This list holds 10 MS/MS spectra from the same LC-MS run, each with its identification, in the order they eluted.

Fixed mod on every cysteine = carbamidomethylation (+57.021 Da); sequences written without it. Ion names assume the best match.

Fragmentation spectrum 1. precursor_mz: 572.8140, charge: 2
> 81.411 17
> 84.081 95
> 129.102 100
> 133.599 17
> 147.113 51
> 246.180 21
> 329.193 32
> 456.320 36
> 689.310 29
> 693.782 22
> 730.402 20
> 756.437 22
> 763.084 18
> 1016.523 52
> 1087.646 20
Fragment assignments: 147.113 = y1 +K; 246.180 = y2 +V; 456.320 = y4 +PL; 1016.523 = y9; 689.310 = b6; 129.102 = y1-H2O; 84.081 = imm(K-NH3)
Peptide call: KTSNEEPLVK
Chance of being right: 0.90
Calculated monoisotopic mass: 1143.6136 Da
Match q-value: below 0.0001
Order not fixed by the main ion series: T2-E6, P7-L8

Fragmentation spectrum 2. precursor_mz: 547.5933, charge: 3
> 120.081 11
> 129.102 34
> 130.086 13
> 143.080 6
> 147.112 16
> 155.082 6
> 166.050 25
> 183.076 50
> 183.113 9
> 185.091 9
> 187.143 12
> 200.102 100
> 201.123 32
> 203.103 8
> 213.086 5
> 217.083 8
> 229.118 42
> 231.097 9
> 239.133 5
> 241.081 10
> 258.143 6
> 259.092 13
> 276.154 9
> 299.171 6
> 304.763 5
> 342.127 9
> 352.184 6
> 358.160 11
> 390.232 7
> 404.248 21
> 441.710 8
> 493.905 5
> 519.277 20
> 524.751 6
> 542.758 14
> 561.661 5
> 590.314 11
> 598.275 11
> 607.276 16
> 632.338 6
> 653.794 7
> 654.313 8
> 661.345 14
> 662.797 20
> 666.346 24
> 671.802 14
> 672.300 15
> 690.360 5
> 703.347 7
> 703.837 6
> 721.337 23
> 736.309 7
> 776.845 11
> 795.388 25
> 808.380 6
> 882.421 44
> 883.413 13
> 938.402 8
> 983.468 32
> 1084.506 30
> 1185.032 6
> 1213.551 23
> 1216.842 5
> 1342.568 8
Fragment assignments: 147.112 = y1 +K; 276.154 = y2 +E; 404.248 = y3 +K; 519.277 = y4 +D; 666.346 = y5 +F; 795.388 = y6 +E; 882.421 = y7 +S; 441.710 = y7 2+; 983.468 = y8 +T; 1084.506 = y9 +T; 542.758 = y9 2+; 1213.551 = y10 +E; 607.276 = y10 2+; 671.802 = y11 2+ +E; 721.337 = y12 2+ +V; 200.102 = b2 +AQ; 299.171 = b3 +V; 129.102 = y1-H2O; 130.086 = y1-NH3; 258.143 = y2-H2O; 598.275 = y10-H2O 2+; 662.797 = y11-H2O 2+; 776.845 = y13-NH3 2+; 183.076 = b2-NH3; 185.091 = int(TT-H2O); 201.123 = int(VE-CO); 203.103 = int(TT); 213.086 = int(ET-H2O); 217.083 = int(SE); 229.118 = int(VE); 231.097 = int(ET); 241.081 = int(EE-H2O); 259.092 = int(EE); 358.160 = int(VEE); 120.081 = imm(F); 672.300 = y11 2+ isotope
Peptide call: AQVEETTSEFDKEK
Chance of being right: 0.99
Calculated monoisotopic mass: 1639.7577 Da
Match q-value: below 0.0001
Order not fixed by the main ion series: A1-Q2

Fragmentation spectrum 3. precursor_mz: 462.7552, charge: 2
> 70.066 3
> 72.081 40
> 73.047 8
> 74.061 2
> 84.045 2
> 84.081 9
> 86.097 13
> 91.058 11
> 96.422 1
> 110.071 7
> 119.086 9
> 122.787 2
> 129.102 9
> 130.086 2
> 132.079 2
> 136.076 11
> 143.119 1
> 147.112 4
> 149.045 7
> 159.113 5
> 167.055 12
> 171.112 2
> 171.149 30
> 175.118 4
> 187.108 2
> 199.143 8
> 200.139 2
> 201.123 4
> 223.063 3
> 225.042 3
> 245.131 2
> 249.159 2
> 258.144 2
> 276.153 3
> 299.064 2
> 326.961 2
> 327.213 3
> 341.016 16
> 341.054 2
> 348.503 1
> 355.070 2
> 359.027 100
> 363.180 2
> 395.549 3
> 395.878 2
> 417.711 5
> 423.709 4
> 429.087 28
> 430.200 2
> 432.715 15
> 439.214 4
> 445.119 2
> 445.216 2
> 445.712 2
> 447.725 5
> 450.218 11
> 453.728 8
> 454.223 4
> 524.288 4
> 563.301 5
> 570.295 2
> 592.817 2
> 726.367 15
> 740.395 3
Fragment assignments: 147.112 = y1 +K; 276.153 = y2 +E; 363.180 = y3 +S; 450.218 = y4 +S; 563.301 = y5 +L; 726.367 = y6 +Y; 199.143 = b2 +VV; 129.102 = y1-H2O; 130.086 = y1-NH3; 258.144 = y2-H2O; 171.149 = a2; 72.081 = imm(V); 84.045 = imm(E-H2O); 84.081 = imm(K-NH3); 86.097 = imm(L/I); 136.076 = imm(Y)
Peptide call: VVYLSSEK
Chance of being right: 0.99
Calculated monoisotopic mass: 923.4964 Da
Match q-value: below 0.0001
Order not fixed by the main ion series: none

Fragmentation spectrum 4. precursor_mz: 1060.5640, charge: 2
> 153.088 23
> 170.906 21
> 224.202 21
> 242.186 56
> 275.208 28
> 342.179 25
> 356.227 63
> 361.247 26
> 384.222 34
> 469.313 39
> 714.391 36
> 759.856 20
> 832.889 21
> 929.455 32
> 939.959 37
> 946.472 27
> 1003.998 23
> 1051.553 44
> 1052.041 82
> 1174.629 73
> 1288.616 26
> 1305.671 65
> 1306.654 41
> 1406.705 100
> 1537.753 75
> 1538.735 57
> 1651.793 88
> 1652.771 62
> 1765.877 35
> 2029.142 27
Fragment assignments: 275.208 = y2 +KK; 1174.629 = y10; 1305.671 = y11 +M; 1406.705 = y12 +T; 1537.753 = y13 +M; 1651.793 = y14 +N; 939.959 = y16 2+ +NI; 1003.998 = y17 2+ +K; 242.186 = b2 +LK; 356.227 = b3 +N; 469.313 = b4 +I; 714.391 = b6 +NM; 946.472 = b8 +TM; 929.455 = b8-NH3; 1051.553 = precursor-H2O 2+; 1052.041 = precursor-NH3 2+
Peptide call: LKNINMTMINNTNTELKK
Chance of being right: 0.90
Calculated monoisotopic mass: 2119.1129 Da
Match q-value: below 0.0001
Order not fixed by the main ion series: I9-L16

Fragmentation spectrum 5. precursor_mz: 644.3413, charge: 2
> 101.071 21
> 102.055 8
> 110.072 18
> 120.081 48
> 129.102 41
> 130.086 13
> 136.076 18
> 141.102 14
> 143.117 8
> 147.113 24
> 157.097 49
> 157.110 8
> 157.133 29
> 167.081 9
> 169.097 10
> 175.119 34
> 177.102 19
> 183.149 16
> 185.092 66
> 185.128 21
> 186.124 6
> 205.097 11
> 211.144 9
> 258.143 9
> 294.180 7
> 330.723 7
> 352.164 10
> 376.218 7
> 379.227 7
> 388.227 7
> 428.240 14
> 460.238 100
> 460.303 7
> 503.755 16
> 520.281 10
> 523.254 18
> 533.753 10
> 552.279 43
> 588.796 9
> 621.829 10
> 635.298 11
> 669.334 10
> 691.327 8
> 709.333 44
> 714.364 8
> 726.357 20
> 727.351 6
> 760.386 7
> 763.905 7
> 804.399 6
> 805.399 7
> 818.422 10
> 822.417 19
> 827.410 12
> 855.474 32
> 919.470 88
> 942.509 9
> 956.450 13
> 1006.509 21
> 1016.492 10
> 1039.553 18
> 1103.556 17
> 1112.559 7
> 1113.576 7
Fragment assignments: 147.113 = y1 +K; 376.218 = y3 +QT; 523.254 = y4 +M[+15.9949]; 709.333 = y5 +W; 822.417 = y6 +L; 919.470 = y7 +P; 460.238 = y7 2+; 1006.509 = y8 +S; 503.755 = y8 2+; 1103.556 = y9 +P; 552.279 = y9 2+; 185.128 = b2 +IA; 129.102 = y1-H2O; 130.086 = y1-NH3; 691.327 = y5-H2O; 804.399 = y6-H2O; 855.474 = y7-CH4SO; 428.240 = y7-CH4SO 2+; 942.509 = y8-CH4SO; 1039.553 = y9-CH4SO; 520.281 = y9-CH4SO 2+; 157.133 = a2; 141.102 = int(AP-CO); 157.097 = int(PS-CO); 167.081 = int(PS-H2O); 169.097 = int(AP); 183.149 = int(PL-CO); 185.092 = int(PS); 211.144 = int(PL); 101.071 = imm(Q)
Peptide call: IAPSPLWM[+15.9949]QTK
Chance of being right: 0.99
Calculated monoisotopic mass: 1286.6693 Da
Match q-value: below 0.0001
Order not fixed by the main ion series: I1-A2, Q9-T10
Probably co-isolated: GFQETGPYFSR (2+, m/z 644.80): 175.119 = y1; 205.097 = b2; 669.334 = y5; 726.357 = y6; 827.410 = y7; 956.450 = y8

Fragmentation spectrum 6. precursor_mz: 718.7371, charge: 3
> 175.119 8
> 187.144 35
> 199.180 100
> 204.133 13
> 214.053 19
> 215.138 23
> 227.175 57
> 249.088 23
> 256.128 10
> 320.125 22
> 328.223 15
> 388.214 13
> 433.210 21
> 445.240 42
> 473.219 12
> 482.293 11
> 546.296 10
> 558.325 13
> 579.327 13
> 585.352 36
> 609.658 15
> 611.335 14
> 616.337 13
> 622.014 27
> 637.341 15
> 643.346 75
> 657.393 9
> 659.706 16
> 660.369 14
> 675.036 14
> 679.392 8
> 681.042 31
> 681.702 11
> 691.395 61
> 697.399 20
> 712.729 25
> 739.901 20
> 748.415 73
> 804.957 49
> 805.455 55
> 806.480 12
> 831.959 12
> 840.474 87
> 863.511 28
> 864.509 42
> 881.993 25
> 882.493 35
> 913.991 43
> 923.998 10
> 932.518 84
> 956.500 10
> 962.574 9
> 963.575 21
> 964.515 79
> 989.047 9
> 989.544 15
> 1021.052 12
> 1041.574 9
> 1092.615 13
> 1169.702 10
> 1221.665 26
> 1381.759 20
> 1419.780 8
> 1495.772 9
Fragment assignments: 204.133 = y2 +GK; 388.214 = y4 +PS; 445.240 = y5 +G; 558.325 = y6 +I; 657.393 = y7 +V; 1169.702 = y11; 585.352 = y11 2+; 691.395 = y13 2+ +PD; 748.415 = y14 2+ +N; 804.957 = y15 2+ +I; 840.474 = y16 2+ +A; 913.991 = y17 2+ +M[+15.9949]; 964.515 = y18 2+ +T; 643.346 = y18 3+; 1021.052 = y19 2+ +L; 681.042 = y19 3+; 227.175 = b2 +IL; 328.223 = b3 +T; 546.296 = b5 +M[+15.9949]A; 932.518 = b17 2+; 739.901 = y14-NH3 2+; 831.959 = y16-NH3 2+; 881.993 = y17-CH4SO 2+; 482.293 = b5-CH4SO; 806.480 = b8-CH4SO; 923.998 = b17-NH3 2+; 199.180 = a2; 697.399 = precursor-CH4SO 3+; 712.729 = precursor-H2O 3+; 187.144 = int(LT-CO); 215.138 = int(LT); 249.088 = int(TM[+15.9949]); 320.125 = int(TM[+15.9949]A); 433.210 = int(LTM[+15.9949]A); 805.455 = y15 2+ isotope; 882.493 = y17-CH4SO 2+ isotope
Peptide call: ILTM[+15.9949]AINPDKIRDVIGPSGK
Chance of being right: 0.99
Calculated monoisotopic mass: 2153.1878 Da
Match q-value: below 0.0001
Order not fixed by the main ion series: P8-D9, K10-D13, G19-K20

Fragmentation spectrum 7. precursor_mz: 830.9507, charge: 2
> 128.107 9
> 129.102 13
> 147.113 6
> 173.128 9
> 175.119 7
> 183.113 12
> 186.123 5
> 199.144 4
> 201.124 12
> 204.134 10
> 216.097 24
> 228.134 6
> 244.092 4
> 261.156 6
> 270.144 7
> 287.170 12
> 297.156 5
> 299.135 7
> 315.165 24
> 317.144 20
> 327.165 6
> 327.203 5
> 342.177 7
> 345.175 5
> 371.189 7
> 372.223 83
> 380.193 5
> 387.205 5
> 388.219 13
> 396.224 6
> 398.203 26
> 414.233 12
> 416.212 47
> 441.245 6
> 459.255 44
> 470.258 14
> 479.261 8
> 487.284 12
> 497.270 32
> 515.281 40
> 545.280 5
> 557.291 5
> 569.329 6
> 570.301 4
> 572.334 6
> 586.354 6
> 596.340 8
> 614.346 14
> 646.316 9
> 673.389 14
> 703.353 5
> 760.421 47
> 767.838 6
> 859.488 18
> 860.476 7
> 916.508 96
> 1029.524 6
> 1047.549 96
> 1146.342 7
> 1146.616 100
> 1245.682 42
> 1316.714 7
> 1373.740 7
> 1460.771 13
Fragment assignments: 147.113 = y1 +K; 204.134 = y2 +G; 372.223 = y4 +PA; 459.255 = y5 +S; 572.334 = y6 +L; 673.389 = y7 +T; 760.421 = y8 +S; 859.488 = y9 +V; 916.508 = y10 +G; 1047.549 = y11 +M; 1146.616 = y12 +V; 1245.682 = y13 +V; 1316.714 = y14 +A; 1373.740 = y15 +G; 1460.771 = y16 +S; 201.124 = b2 +VT; 345.175 = b4 +SG; 416.212 = b5 +A; 515.281 = b6 +V; 614.346 = b7 +V; 129.102 = y1-H2O; 186.123 = y2-H2O; 441.245 = y5-H2O; 1029.524 = y11-H2O; 183.113 = b2-H2O; 270.144 = b3-H2O; 327.165 = b4-H2O; 398.203 = b5-H2O; 497.270 = b6-H2O; 596.340 = b7-H2O; 173.128 = a2; 388.219 = a5; 487.284 = a6; 586.354 = a7; 199.144 = int(VV); 216.097 = int(SGA); 228.134 = int(GAV); 315.165 = int(SGAV); 317.144 = int(TSGA); 327.203 = int(GAVV); 387.205 = int(VVMG)
Peptide call: VTSGAVVMGVSTLSPAGK
Chance of being right: 0.99
Calculated monoisotopic mass: 1659.8866 Da
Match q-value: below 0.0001
Order not fixed by the main ion series: V1-T2, P15-A16

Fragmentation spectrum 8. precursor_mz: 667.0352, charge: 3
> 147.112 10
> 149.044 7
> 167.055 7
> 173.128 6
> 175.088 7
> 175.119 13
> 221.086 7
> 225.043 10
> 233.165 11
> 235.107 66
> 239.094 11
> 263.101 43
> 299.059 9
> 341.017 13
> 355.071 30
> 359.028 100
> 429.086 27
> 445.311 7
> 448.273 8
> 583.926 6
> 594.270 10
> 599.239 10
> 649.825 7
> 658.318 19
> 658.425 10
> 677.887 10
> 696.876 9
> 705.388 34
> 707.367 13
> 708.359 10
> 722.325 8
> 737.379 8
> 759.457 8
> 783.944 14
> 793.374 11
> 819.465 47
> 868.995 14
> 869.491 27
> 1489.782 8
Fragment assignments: 147.112 = y1 +K; 448.273 = y4 +TSI; 759.457 = y7 +TPI; 783.944 = y14 2+; 819.465 = y15 2+ +A; 868.995 = y16 2+ +V; 263.101 = b2 +DF; 235.107 = a2; 869.491 = y16 2+ isotope
Peptide call: DFVANVSHELKTPITSIK
Chance of being right: 0.90
Calculated monoisotopic mass: 1998.0786 Da
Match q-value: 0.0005
Order not fixed by the main ion series: D1-F2, N5-K11, T12-I14, T15-I17

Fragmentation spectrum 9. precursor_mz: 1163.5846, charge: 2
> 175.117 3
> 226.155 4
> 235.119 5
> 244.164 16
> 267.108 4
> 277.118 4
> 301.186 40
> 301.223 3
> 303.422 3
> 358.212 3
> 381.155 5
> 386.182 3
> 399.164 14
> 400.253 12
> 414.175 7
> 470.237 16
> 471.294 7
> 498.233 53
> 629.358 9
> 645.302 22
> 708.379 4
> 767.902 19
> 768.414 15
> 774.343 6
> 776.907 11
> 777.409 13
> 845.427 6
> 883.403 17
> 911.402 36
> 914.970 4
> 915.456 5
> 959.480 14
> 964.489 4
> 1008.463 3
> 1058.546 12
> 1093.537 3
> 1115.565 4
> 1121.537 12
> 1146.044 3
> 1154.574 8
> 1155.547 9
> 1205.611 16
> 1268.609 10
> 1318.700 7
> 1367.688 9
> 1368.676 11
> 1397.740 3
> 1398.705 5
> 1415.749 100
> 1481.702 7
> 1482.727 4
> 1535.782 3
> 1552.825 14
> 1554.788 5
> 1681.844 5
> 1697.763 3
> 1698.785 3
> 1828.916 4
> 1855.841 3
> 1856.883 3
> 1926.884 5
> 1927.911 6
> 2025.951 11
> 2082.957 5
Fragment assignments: 244.164 = y2 +PK; 301.186 = y3 +G; 400.253 = y4 +V; 471.294 = y5 +A; 629.358 = y7 +GT; 845.427 = y9 +SE; 959.480 = y10 +N; 1058.546 = y11 +V; 1205.611 = y12 +F; 1318.700 = y13 +I; 1415.749 = y14 +P; 708.379 = y14 2+; 1552.825 = y15 +H; 776.907 = y15 2+; 1681.844 = y16 +E; 1828.916 = y17 +F; 914.970 = y17 2+; 964.489 = y18 2+ +V; 399.164 = b3 +[-17.0265]-QTW; 498.233 = b4 +V; 645.302 = b5 +F; 774.343 = b6 +E; 911.402 = b7 +H; 1008.463 = b8 +P; 1121.537 = b9 +I; 1268.609 = b10 +F; 1367.688 = b11 +V; 1481.702 = b12 +N; 1697.763 = b14 +SE; 1855.841 = b16 +GT; 1926.884 = b17 +A; 2025.951 = b18 +V; 2082.957 = b19 +G; 226.155 = y2-H2O; 1397.740 = y14-H2O; 1398.705 = y14-NH3; 1535.782 = y15-NH3; 767.902 = y15-H2O 2+; 381.155 = b3-H2O; 470.237 = a4; 883.403 = a7; 1093.537 = a9; 1154.574 = precursor-H2O 2+; 235.119 = int(HP); 267.108 = int(EH); 277.118 = int(FE); 358.212 = int(PIF); 414.175 = int(FEH); 777.409 = y15 2+ isotope
Peptide call: [-17.0265]-QTWVFEHPIFVNSEGTAVGPK
Chance of being right: 0.99
Calculated monoisotopic mass: 2325.1430 Da
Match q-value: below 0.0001
Order not fixed by the main ion series: Q1-W3, S13-E14, G15-T16, P20-K21

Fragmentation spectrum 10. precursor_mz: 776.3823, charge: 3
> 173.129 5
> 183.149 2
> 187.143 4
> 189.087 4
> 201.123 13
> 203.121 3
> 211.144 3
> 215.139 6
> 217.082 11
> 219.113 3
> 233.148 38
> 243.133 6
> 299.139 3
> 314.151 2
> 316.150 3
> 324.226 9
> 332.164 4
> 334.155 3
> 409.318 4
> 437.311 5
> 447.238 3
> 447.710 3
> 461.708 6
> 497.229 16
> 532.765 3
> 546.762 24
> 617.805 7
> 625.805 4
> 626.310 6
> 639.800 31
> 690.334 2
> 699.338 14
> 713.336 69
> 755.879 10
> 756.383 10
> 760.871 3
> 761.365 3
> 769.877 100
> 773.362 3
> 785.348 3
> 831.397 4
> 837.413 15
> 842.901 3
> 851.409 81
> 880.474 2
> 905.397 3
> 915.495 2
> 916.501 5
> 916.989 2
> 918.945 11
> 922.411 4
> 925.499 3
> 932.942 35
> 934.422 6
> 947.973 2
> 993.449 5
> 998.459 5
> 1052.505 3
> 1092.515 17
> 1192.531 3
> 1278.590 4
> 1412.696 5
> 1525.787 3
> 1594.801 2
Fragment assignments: 233.148 = y2 +TL; 785.348 = b7; 922.411 = b8 +H; 461.708 = b8 2+; 993.449 = b9 +A; 497.229 = b9 2+; 1092.515 = b10 +V; 546.762 = b10 2+; 1278.590 = b11 +W; 639.800 = b11 2+; 713.336 = b12 2+ +F; 769.877 = b13 2+ +L; 851.409 = b14 2+ +Y; 932.942 = b15 2+ +Y; 998.459 = b16 2+ +M; 215.139 = y2-H2O; 760.871 = b13-H2O 2+; 761.365 = b13-NH3 2+; 842.901 = b14-NH3 2+; 173.129 = int(VT-CO); 201.123 = int(VT); 314.151 = int(MVT-H2O); 332.164 = int(MVT); 334.155 = int(WF); 447.238 = int(WFL)
Peptide call: AARDEQNHAVWFLYYMVTL
Chance of being right: 0.99
Calculated monoisotopic mass: 2326.1205 Da
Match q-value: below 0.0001
Order not fixed by the main ion series: A1-N7, T18-L19

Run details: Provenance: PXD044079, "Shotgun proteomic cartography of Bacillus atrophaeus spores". Organism(s): Bacillus atrophaeus ATCC 9372. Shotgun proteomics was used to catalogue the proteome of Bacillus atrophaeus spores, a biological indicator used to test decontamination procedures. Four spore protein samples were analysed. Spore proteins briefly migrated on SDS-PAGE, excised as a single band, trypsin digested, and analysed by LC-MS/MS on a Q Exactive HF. Recorded for this sample: strain: ATCC 9372; material: spores; extract: SDS-PAGE single band, trypsin digest. Peptides were produced with trypsin as the protease. The instrument was Q Exactive HF.